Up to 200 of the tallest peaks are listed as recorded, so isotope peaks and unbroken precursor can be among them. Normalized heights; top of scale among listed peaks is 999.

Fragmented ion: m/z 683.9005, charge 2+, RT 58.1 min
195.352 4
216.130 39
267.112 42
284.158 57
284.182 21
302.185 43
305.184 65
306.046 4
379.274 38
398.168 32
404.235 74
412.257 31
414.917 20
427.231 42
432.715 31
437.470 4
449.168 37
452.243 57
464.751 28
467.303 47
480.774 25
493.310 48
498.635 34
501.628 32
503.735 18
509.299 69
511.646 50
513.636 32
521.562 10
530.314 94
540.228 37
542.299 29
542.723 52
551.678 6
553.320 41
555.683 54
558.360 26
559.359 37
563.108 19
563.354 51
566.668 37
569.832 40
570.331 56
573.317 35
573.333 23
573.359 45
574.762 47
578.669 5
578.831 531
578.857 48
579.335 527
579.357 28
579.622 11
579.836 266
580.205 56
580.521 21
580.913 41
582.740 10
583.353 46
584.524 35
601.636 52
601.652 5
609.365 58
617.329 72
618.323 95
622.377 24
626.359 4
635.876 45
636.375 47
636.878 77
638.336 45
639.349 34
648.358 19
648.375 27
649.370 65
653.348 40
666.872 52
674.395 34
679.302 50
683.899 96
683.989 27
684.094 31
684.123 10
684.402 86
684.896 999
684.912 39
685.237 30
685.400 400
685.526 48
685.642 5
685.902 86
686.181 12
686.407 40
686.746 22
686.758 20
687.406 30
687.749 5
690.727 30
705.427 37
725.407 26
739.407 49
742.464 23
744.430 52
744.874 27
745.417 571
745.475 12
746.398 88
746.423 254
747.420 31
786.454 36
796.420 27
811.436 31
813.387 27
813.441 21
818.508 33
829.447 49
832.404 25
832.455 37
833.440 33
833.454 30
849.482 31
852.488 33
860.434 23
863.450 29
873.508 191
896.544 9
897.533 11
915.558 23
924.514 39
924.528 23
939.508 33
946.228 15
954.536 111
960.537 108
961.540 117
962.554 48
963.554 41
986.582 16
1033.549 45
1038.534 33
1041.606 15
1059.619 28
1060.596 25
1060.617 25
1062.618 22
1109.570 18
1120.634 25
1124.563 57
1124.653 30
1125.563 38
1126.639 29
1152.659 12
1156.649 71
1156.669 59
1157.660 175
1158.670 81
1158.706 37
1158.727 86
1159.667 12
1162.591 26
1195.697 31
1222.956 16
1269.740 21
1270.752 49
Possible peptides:
#1 PIPVSKPPVFTGK (99%)
Mods: none
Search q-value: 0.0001
Cleavage: one end was not made by the enzyme
Explained peaks:
int. PVS: 284.158
y3: 305.184
y4: 452.243
y9++: 480.774
int. PVSKP: 509.299
y10++: 530.314
y11-H2O++: 569.832
y11-NH3++: 570.331
b11-H2O++: 573.333
y11++: 578.831
y11++ isotope: 579.335
y11++ 2nd isotope: 579.836
b6: 622.377
y12-H2O++: 626.359
y6: 648.375
prec++: 683.899
y7: 745.417
y7 isotope: 746.423
y7 2nd isotope: 747.420
y8: 873.508
b9-H2O: 897.533
b9: 915.558
y9: 960.537
y9 isotope: 961.540
y10-H2O: 1041.606
y10: 1059.619
y10 isotope: 1060.617
b10: 1062.618
y11: 1156.669
y12: 1269.740

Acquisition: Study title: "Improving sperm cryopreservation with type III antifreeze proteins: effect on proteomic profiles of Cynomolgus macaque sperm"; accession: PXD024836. Sample conditions: organism: Macaca fascicularis; material: sperm. The enzyme used for digestion was trypsin. The experiment used timsTOF Pro as its mass spectrometer.